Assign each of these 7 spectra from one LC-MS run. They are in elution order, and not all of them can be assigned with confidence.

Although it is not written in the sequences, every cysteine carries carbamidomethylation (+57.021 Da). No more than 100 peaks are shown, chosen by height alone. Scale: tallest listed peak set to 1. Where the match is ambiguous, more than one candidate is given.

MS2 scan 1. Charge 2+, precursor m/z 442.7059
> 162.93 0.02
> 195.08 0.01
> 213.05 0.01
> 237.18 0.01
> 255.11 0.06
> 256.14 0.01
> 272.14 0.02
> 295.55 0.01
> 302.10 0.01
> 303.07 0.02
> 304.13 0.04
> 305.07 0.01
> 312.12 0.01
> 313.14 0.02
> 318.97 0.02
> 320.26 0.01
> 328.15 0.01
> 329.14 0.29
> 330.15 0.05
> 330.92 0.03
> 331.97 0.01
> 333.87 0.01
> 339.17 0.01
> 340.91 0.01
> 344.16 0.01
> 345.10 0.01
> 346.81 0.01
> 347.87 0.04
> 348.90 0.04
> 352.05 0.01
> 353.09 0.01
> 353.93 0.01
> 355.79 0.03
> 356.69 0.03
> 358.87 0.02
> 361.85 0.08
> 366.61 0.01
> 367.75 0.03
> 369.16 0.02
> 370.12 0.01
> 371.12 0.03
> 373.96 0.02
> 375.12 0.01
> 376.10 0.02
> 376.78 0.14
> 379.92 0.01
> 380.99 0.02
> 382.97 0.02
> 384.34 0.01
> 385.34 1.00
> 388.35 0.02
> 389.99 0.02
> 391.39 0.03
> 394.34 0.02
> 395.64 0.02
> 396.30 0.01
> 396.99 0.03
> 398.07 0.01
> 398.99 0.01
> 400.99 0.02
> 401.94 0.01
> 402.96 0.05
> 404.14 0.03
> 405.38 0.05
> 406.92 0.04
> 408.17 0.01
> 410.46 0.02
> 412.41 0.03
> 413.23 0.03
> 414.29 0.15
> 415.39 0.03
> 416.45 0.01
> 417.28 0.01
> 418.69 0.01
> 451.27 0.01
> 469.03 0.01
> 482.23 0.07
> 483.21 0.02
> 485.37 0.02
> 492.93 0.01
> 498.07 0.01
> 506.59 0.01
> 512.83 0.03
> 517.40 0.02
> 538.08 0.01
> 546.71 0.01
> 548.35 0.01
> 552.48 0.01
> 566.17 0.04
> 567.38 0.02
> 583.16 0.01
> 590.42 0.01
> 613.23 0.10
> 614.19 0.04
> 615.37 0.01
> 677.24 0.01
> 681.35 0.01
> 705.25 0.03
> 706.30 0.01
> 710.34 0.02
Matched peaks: 385.34 is y6²⁺, 613.23 is y5, 361.85 is b5²⁺, 482.23 is y4, 255.11 is b2-NH3, 566.17 is b4, 614.19 is y5 M+1, 705.25 is b5-NH3, 483.21 is y4 M+1, 706.30 is b5-NH3 M+1
Best match: DRMYRSG - 95%

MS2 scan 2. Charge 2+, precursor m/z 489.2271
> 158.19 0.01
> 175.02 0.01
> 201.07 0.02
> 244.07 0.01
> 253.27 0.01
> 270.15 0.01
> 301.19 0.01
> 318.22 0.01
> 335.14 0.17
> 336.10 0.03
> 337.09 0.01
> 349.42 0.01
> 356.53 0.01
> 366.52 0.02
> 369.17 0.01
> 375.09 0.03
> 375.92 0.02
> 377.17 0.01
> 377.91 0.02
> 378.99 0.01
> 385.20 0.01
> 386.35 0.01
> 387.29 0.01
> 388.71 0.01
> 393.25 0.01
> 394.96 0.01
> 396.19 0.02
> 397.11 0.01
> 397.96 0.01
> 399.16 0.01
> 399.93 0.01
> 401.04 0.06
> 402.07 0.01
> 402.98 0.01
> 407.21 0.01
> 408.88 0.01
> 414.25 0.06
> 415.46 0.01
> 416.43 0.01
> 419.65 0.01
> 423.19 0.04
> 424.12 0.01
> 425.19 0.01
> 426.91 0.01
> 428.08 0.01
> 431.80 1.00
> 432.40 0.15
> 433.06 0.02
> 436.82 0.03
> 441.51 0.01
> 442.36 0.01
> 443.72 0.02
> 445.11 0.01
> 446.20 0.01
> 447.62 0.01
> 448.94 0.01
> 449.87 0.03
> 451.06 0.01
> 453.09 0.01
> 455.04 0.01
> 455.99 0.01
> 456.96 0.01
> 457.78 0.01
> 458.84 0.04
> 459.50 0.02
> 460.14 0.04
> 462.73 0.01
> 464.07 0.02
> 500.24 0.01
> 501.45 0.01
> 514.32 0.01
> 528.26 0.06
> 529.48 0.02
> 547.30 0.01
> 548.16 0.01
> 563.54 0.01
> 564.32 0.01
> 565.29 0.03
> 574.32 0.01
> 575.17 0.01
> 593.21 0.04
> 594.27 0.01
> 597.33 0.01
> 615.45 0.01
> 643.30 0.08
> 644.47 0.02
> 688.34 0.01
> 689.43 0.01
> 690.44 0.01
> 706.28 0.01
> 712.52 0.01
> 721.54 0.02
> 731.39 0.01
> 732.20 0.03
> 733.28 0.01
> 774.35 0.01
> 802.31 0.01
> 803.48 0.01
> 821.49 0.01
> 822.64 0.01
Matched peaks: 431.80 is y6²⁺, 335.14 is y2, 643.30 is b5, 593.21 is y4, 732.20 is y5-NH3, 375.09 is y5²⁺, 464.07 is y3, 644.47 is b5 M+1, 594.27 is y4 M+1, 733.28 is y5-NH3 M+1
Best match: DIREECR - 95%

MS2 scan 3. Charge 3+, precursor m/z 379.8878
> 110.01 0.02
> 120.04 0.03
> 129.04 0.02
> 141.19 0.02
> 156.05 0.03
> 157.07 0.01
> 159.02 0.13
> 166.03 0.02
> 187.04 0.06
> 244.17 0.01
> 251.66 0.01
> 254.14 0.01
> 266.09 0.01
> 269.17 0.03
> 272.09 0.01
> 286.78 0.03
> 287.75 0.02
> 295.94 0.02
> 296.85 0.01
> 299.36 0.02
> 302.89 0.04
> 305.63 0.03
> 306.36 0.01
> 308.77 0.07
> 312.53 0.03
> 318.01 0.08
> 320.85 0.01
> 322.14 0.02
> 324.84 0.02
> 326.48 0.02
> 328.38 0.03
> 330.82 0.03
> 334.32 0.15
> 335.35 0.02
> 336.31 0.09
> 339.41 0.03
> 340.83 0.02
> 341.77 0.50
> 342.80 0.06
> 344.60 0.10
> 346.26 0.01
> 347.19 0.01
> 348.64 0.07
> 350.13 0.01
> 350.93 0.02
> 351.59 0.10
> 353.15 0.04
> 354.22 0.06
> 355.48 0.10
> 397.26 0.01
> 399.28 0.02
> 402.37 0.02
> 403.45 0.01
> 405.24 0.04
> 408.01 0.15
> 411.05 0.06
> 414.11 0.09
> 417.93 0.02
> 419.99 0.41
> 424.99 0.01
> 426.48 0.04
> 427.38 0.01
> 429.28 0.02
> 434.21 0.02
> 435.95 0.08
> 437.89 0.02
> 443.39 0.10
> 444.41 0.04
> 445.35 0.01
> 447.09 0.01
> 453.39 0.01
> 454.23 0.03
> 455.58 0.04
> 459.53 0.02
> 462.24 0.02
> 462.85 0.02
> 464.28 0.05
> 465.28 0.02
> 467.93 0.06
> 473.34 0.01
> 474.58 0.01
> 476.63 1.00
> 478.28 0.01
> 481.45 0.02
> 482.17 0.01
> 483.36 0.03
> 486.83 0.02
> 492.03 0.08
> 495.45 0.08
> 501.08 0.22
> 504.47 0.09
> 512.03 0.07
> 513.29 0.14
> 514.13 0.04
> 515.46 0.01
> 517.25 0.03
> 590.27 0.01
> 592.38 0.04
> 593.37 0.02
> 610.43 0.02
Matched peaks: 476.63 is y7²⁺, 341.77 is y8³⁺, 419.99 is y6²⁺, 159.02 is a2, 355.48 is y5²⁺, 414.11 is b7²⁺, 492.03 is b8²⁺, 187.04 is b2, 156.05 is y1
Best match: DAIERLKRH - 95%

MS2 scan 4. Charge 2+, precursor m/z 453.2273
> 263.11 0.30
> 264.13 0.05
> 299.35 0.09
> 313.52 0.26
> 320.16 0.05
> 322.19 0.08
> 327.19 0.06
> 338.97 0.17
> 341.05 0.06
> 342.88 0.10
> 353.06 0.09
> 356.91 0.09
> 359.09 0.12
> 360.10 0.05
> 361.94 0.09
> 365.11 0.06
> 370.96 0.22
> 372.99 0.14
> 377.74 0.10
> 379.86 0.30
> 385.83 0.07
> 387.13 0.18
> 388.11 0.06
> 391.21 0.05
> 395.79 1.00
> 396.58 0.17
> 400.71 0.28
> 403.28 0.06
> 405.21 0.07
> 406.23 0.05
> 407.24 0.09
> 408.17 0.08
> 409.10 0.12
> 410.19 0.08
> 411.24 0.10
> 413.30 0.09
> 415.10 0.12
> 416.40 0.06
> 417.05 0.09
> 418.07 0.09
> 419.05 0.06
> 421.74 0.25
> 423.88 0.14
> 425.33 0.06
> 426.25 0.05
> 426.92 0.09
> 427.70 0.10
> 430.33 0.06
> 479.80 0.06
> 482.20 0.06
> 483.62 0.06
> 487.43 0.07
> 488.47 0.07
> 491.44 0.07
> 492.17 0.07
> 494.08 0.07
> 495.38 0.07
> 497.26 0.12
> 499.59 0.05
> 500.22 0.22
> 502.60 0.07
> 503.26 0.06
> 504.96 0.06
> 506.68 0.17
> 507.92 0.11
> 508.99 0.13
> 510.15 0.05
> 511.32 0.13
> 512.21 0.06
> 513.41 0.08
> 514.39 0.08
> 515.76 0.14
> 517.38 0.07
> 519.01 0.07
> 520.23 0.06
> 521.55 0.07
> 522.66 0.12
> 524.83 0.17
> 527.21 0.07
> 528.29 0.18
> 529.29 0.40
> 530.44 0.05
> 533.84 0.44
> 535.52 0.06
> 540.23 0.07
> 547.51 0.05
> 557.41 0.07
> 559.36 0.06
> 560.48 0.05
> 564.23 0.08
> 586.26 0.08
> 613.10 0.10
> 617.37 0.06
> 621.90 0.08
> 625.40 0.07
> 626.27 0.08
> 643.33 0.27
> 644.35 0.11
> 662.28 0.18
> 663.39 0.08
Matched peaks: 395.79 is y7²⁺, 529.29 is b4, 263.11 is y2, 643.33 is b6, 662.28 is y6, 511.32 is b4-H2O, 663.39 is y6 M+1, 626.27 is b6-NH3, 586.26 is b5, 320.16 is y3, 530.44 is b4 M+1
Best match: DKREGGPF - 95%

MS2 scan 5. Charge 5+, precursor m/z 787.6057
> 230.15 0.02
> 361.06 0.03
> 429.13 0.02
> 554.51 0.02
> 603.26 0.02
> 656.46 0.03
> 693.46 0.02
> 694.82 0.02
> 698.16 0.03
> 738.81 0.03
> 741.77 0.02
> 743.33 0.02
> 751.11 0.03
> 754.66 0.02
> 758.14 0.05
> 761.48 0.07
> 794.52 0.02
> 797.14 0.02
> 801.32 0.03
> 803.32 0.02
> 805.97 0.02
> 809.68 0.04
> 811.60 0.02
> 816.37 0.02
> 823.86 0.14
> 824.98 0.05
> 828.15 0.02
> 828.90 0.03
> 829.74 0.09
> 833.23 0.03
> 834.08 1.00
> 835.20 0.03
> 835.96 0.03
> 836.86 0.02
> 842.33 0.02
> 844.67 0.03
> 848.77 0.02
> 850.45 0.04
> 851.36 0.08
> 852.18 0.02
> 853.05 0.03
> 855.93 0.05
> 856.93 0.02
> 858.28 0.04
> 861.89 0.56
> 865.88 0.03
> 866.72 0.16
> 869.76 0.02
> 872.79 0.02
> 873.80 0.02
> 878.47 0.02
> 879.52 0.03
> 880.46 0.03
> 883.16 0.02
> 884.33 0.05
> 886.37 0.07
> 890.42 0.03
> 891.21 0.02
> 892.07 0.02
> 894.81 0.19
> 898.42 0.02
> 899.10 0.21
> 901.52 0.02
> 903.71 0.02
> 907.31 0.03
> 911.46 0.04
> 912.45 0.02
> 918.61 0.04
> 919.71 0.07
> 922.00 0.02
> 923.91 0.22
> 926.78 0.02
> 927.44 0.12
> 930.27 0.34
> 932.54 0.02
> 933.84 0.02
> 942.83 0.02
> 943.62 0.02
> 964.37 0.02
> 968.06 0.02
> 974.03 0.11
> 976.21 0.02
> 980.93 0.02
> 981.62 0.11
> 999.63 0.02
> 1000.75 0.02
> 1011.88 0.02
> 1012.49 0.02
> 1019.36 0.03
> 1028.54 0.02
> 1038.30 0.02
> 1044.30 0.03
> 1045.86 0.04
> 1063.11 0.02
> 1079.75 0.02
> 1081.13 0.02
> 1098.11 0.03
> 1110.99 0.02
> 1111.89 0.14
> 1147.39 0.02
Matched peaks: nothing assigned
Best match: none found

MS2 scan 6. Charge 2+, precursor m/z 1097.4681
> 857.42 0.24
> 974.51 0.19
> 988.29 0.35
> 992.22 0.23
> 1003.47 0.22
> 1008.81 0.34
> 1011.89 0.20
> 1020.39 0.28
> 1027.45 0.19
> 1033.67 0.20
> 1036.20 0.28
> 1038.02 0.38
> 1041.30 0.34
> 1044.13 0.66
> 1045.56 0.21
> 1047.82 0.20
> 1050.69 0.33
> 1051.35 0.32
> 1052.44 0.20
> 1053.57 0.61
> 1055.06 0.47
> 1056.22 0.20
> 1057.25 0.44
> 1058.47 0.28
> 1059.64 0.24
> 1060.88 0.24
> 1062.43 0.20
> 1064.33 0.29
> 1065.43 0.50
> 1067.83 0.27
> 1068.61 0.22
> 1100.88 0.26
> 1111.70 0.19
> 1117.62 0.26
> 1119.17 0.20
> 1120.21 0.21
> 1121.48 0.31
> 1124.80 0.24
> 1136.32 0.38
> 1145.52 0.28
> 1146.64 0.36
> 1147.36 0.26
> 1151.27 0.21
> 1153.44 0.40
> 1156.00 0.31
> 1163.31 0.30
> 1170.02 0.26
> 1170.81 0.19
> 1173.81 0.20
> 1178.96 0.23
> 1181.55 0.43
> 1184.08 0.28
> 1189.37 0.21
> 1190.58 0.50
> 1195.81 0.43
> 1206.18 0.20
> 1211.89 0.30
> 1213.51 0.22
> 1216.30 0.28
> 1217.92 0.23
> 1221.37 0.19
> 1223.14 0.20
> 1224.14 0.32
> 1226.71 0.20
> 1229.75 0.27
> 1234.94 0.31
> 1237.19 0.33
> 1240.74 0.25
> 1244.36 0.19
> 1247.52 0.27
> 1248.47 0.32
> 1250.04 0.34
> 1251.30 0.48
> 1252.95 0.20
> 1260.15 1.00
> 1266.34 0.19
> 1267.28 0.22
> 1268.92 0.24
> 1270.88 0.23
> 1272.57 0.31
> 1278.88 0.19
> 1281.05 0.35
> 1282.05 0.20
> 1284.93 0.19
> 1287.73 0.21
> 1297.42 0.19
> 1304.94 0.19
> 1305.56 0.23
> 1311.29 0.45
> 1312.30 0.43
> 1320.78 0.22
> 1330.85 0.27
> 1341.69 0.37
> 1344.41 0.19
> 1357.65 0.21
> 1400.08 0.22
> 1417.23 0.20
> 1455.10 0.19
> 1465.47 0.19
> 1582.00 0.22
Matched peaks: nothing assigned
Best match: unassigned

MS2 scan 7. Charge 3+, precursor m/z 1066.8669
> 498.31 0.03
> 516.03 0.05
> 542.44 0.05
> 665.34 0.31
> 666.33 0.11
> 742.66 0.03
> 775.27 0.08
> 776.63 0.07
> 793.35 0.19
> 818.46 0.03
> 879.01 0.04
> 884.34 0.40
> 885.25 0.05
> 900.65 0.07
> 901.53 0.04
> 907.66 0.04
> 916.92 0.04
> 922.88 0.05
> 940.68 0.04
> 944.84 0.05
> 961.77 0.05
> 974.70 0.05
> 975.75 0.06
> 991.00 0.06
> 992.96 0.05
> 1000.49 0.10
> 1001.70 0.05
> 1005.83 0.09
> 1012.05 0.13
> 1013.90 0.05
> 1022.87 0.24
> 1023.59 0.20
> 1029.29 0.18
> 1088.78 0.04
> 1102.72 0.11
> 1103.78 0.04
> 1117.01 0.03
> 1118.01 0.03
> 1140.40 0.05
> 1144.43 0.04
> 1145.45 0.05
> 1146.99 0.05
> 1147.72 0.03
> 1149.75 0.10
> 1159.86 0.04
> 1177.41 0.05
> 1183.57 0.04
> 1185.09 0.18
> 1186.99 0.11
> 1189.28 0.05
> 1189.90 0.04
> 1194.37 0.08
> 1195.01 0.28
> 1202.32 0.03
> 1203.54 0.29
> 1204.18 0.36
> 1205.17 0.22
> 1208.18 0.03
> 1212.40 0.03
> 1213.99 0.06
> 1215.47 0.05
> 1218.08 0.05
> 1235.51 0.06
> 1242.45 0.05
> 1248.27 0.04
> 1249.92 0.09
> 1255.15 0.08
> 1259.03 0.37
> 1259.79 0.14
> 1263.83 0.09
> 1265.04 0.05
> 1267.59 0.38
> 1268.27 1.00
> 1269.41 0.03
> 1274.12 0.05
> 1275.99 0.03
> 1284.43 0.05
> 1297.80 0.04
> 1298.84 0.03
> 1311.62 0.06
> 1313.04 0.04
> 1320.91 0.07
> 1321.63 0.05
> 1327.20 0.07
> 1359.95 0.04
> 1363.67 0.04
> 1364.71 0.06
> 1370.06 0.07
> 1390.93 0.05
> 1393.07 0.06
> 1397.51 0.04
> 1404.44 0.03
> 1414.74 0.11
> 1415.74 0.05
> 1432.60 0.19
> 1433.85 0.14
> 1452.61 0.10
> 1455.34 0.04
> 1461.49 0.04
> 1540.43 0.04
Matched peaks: 884.34 is y15²⁺, 1267.59 is b23²⁺, 1259.03 is b23-H2O²⁺ or b23-NH3²⁺, 665.34 is y6, 1203.54 is b22²⁺, 1195.01 is b22-H2O²⁺ or b22-NH3²⁺, 1022.87 is b19²⁺, 1432.60 is b14, 793.35 is y7, 1185.09 is y21²⁺, 666.33 is y6 M+1, 1263.83 is y23²⁺, 940.68 is y16²⁺
Best match: DEDISIGTSSENAIPFVLRTFIQPSDSFL - 90%

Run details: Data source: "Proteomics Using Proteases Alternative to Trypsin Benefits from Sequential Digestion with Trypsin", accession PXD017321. The sample under study is from Schizosaccharomyces pombe OY26. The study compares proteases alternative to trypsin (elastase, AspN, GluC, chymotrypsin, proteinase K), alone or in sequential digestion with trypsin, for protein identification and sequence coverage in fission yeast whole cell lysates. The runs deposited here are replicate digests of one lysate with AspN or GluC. Sample conditions: strain: oy26; material: whole cell lysate; extract: in-gel digest with AspN. Digest: Asp-N. The instrument in this experiment was LTQ Orbitrap Elite; ions were fragmented by CID. Fragments were measured at unit resolution, so match them within 0.5 m/z.